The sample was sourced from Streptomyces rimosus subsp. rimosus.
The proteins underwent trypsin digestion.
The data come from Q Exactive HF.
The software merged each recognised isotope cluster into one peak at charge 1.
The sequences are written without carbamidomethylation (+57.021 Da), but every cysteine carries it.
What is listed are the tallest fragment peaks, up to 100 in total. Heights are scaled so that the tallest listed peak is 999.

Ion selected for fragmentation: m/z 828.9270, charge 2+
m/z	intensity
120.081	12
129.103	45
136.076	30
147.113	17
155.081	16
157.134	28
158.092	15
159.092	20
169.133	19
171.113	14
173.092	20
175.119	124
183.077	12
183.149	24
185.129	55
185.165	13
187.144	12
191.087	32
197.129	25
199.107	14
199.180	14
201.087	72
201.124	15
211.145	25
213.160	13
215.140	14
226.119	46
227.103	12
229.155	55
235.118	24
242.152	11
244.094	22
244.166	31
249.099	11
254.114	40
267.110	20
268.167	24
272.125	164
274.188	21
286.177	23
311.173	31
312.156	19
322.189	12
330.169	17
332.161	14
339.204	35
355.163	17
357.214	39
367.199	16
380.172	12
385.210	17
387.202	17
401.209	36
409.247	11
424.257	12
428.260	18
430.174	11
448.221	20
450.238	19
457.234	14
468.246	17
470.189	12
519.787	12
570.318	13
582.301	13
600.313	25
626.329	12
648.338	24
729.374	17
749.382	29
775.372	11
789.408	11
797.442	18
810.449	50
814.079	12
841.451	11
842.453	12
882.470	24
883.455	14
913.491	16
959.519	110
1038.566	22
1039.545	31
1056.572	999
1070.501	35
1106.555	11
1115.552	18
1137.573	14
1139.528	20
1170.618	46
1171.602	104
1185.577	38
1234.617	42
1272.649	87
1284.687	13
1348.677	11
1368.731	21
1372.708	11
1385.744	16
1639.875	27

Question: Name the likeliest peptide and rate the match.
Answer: EAALTDPPLTTVASDR - high

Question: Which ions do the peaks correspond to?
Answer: 157.134 internal AL-CO; 158.092 y1-NH3; 171.113 internal VA; 173.092 a2; 175.119 y1; 183.077 b2-H2O; 183.149 internal PL-CO; 185.129 internal AL; 187.144 internal LT-CO; 197.129 internal LT-H2O; 201.087 b2; 201.124 internal TV; 211.145 internal PL; 215.140 internal LT; 254.114 b3-H2O; 268.167 internal ALT-H2O; 272.125 b3; 286.177 internal ALT; 312.156 internal LTD-H2O; 330.169 internal LTD; 357.214 a4; 367.199 b4-H2O; 385.210 b4; 409.247 internal PPLT; 448.221 y4; 468.246 b5-H2O; 519.787 y10-H2O^2+; 648.338 y6; 749.382 y7; 959.519 y9; 1038.566 y10-H2O; 1039.545 y10-NH3; 1056.572 y10; 1171.602 y11; 1272.649 y12; 1385.744 y13

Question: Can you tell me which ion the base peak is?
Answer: m/z 1056.572 represents y10, namely the last 10 residues (PPLTTVASDR), charge 1+.

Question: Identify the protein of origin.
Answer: Catabolite control protein A (ccpA1, A0ABY3Z1D7), residues 283 to 298.

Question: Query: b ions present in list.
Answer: b2, b3 and b4.

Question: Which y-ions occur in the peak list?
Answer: y1, y4, y6, y7, y9, y10, y11, y12 and y13.